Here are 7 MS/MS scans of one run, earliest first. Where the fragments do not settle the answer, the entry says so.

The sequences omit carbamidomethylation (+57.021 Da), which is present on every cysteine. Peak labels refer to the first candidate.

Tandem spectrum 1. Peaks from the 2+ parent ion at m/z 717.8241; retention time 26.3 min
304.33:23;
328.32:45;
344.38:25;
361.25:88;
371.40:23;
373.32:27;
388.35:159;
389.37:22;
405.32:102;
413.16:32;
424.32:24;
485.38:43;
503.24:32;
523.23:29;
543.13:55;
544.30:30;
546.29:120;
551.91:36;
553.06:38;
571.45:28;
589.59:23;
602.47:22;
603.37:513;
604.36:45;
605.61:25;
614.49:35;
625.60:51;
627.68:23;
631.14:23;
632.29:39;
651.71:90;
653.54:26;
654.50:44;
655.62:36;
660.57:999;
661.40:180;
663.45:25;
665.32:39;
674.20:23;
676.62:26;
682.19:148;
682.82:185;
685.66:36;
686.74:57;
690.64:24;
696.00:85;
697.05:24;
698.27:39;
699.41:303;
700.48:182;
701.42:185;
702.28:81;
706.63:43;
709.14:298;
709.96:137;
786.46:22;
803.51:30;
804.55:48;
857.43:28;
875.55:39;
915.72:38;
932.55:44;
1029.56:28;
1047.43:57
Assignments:
371.40 y3-NH3
388.35 y3
389.37 y3 M+1
632.29 b6
660.57 y13 2+
709.14 precursor-H2O 2+
803.51 y8
804.55 b8
857.43 b9-H2O
875.55 b9
1029.56 b11-H2O
1047.43 b11
Peptide call: DGCGLETAAGN[Deamidated]GRR
P(correct): 99%
Mods: deamidation on N11 | Bond coverage: 5 of 13 | Protein: Prefoldin subunit 3 (Vbp1, P61759) | Stretches of unproven order: G2-E6, T7-A8, G10-N11, G12-R14

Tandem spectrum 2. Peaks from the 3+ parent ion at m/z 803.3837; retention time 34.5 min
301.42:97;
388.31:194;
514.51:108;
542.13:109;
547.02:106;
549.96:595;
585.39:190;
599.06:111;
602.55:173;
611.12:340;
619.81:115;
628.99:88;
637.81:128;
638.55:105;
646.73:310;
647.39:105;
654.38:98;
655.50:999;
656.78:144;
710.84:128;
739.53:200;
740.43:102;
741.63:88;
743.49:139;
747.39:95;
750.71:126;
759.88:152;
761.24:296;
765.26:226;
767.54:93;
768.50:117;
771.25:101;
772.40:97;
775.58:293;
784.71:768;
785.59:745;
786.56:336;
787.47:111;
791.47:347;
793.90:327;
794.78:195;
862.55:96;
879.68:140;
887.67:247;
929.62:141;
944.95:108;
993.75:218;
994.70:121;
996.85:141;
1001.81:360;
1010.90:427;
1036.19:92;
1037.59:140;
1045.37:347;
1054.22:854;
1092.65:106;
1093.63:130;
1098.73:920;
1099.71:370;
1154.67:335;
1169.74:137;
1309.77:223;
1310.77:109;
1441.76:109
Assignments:
301.42 y3
388.31 y4
602.55 y6
611.12 b12-H2O 2+
619.81 b12 2+
655.50 b13 2+
862.55 b8-NH3
879.68 b8
887.67 y9
1010.90 b20 2+
1036.19 y21 2+
1092.65 b11-H2O
1093.63 b11-NH3
1309.77 b13
1310.77 b13 M+1
Peptide call: EHANIDAQSGSQAPN[Deamidated]PSTTISPGK
P(correct): 20%
Alternatives: EHAN[Deamidated]IDAQSGSQAPNPSTTISPGK [20%]; EHANIDAQSGSQAPNPSTTISPGK isolated at M+1 [15%]; EHANIDAQSGSQ[Deamidated]APNPSTTISPGK [15%]

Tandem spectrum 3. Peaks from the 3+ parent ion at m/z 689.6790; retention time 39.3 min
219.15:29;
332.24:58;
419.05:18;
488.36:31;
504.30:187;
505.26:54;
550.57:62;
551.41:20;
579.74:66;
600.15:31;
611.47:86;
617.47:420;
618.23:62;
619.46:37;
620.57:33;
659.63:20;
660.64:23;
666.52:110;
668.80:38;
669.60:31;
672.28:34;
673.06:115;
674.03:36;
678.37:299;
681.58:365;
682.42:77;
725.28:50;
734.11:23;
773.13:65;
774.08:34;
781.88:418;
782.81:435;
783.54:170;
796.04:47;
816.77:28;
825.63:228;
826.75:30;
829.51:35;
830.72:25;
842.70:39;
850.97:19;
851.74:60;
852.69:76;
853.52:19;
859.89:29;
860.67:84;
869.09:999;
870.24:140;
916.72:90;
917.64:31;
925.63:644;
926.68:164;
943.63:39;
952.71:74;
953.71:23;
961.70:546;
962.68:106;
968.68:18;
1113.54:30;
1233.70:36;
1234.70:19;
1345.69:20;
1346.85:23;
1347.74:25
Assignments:
219.15 b2
504.30 y5
505.26 y5 M+1
600.15 y11 2+
617.47 y17 3+
781.88 y14 2+
782.81 b14 2+
829.51 y8
Peptide call: AFLSSPEHVNRPIN[Deamidated]GN[Deamidated]GKQ
P(correct): 65%
Alternatives: AFLSSPEHVNRPIN[Deamidated]GNGKQ[Deamidated] [20%]; AFLSSPEHVN[Deamidated]RPINGN[Deamidated]GKQ [5%]

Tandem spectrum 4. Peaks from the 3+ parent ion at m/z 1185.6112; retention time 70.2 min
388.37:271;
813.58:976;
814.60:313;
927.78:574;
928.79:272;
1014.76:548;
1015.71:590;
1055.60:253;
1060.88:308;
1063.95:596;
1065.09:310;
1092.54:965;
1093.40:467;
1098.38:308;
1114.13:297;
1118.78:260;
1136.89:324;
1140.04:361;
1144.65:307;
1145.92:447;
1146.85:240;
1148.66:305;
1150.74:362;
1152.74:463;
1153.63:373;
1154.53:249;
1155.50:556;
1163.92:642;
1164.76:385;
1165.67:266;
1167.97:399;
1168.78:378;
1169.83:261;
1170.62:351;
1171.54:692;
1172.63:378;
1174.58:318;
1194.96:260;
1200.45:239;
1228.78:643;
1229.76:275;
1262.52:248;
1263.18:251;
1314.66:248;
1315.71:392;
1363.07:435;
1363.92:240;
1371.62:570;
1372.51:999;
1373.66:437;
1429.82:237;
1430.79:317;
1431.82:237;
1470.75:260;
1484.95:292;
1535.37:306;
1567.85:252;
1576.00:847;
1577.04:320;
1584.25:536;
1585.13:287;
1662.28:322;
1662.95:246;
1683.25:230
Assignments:
388.37 y4
813.58 y8
814.60 y8 M+1
927.78 y9
928.79 y9 M+1
1014.76 y10
1015.71 y19 2+
1092.54 y21 2+
1174.58 y22 2+
1228.78 y12
1229.76 y12 M+1
1262.52 b23-H2O 2+
1314.66 b24 2+
1470.75 y14
1584.25 y15 or b29 2+
Peptide call: LITKPQNLNDAYGPPSN[Deamidated]FLEIDVSNPQTVGVGR
P(correct): 45%
Alternatives: LITKPQN[Deamidated]LNDAYGPPSNFLEIDVSNPQTVGVGR [10%]; LITKPQNLN[Deamidated]DAYGPPSNFLEIDVSNPQTVGVGR [10%]

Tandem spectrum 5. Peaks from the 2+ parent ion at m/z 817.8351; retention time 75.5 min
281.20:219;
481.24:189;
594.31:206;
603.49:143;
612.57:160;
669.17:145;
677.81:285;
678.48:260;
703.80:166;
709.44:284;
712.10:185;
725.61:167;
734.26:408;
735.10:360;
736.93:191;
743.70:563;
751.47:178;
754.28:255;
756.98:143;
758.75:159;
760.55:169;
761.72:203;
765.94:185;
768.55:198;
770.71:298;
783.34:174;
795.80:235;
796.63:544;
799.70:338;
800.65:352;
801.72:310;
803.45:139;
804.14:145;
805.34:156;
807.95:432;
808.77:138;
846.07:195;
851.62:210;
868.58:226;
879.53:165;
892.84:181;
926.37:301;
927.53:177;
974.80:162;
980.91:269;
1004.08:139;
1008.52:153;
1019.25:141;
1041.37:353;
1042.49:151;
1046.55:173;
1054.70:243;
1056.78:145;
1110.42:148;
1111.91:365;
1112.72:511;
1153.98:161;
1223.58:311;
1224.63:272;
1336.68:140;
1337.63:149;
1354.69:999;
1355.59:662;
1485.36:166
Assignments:
281.20 y2
594.31 b5
709.44 b6
768.55 y6
926.37 y8
927.53 y8 M+1
1041.37 y9
1042.49 y9 M+1
1110.42 b10
1112.72 y10
1223.58 b11
1224.63 b11 M+1
1336.68 b12-H2O
1337.63 b12-NH3
1354.69 b12
1355.59 b12 M+1
Peptide call: IDMYADGTQDLMMM
P(correct): 99%
Mods: none | Bond coverage: 7 of 13 | Protein: Glutathione S-transferase A4 (Gsta4, P24472) | Stretches of unproven order: I1-Y4, G7-T8, Q9-D10

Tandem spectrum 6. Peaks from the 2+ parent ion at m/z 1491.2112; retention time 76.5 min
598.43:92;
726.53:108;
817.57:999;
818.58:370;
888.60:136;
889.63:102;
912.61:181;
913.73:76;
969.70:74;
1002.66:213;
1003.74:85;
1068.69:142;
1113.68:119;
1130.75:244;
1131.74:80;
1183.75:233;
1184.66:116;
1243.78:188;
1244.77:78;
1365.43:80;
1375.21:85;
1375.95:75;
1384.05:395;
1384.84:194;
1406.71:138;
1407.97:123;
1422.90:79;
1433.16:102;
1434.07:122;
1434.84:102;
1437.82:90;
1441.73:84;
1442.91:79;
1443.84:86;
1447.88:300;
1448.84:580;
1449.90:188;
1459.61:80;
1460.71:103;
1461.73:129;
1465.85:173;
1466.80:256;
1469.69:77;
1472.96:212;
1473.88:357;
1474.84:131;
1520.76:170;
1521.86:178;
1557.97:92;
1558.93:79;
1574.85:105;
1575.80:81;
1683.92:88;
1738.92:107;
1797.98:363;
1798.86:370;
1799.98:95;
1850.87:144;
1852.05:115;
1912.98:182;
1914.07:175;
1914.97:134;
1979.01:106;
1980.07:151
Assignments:
598.43 b5
726.53 b6
817.57 y7
818.58 y7 M+1
888.60 y8
912.61 b7
913.73 b7 M+1
969.70 b8
1002.66 y9
1003.74 y9 M+1
1068.69 b9
1113.68 y10-NH3
1130.75 y10
1131.74 y10 M+1
1183.75 b10
1184.66 b10 M+1
1243.78 y11
1244.77 y11 M+1
1384.05 y23 2+
1406.71 y12
1443.84 b12-NH3
1460.71 b12
1520.76 y13
1521.86 y13 M+1
1574.85 b13
1575.80 b13 M+1
1683.92 y14
1797.98 y15
1798.86 y15 M+1
1850.87 b15
1852.05 b15 M+1
1912.98 y16
1914.07 y16 M+1
1979.01 b16
1980.07 b16 M+1
Peptide call: VDHFVQWGVDNYNYLQNAPPGFFPR isolated at M+1
P(correct): 60%
Alternatives: VDHFVQWGVDN[Deamidated]YNYLQNAPPGFFPR [25%]; VDHFVQWGVDNYN[Deamidated]YLQNAPPGFFPR [15%]
Protein: MICOS complex subunit Mic26 (Apoo, Q9DCZ4)

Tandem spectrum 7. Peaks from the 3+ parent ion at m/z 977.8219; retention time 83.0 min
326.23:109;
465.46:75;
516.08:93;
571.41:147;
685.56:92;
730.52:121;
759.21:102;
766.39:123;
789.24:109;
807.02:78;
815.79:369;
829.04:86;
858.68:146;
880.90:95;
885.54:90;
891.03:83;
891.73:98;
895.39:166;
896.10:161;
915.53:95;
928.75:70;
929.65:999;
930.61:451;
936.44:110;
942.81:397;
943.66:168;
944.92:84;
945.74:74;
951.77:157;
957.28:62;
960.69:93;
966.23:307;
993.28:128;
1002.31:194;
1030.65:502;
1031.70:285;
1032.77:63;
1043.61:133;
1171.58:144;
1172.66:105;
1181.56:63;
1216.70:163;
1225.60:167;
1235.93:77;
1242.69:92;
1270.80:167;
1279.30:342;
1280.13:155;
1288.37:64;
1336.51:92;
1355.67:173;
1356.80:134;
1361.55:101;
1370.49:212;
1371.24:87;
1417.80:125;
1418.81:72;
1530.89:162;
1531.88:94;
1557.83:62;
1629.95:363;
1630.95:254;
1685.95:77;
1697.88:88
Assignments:
465.46 y8 2+
516.08 y9 2+
571.41 y5
685.56 y6
789.24 y14 2+
858.68 b17 2+
880.90 y16 2+
915.53 b9
929.65 y8
930.61 y8 M+1
942.81 b18-H2O 2+
944.92 y17 2+
951.77 b18 2+
993.28 b19-H2O 2+
1002.31 b19 2+
1030.65 y9
1031.70 y9 M+1
1043.61 b10
1171.58 b11
1172.66 b11 M+1
1216.70 y10
1225.60 b12-NH3
1242.69 b12
1279.30 b24 2+
1288.37 y23 2+
1355.67 b13
1356.80 b13 M+1
1370.49 b26-H2O 2+
1557.83 b15
1697.88 b17-H2O
Peptide call: SGVISDNELQQALSN[Deamidated]GTWTPFNPVTVR
P(correct): 85%
Mods: deamidation on N15 | Bond coverage: 13 of 26 | Protein: Programmed cell death protein 6 (Pdcd6, P12815) | Stretches of unproven order: S1-I4, S5-L9, S14-N15, G16-T17, P20-F21, P23-V24, T25-R27

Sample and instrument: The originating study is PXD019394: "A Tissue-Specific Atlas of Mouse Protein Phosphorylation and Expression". Material from Mus musculus was analysed. Conditions of this sample: run type: fraction series; material: brain; extract: whole proteome, in-gel tryptic digest; fraction: 11. Enzymatic digestion was performed using trypsin. Acquisition: CID on LTQ Orbitrap. MS2 resolution: low (0.5 m/z tolerance).